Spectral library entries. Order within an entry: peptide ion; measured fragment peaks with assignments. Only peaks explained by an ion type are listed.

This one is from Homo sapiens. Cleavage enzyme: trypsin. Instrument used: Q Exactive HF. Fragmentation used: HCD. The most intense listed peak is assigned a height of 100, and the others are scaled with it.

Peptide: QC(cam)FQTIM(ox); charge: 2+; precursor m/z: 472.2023
120.081,37 (immonium F)
166.053,100 (y1)
215.138,11 (y2-CH4SO)
272.069,15 (b2-NH3)
289.096,12 (b2)
436.163,12 (b3)
Confidence: 90%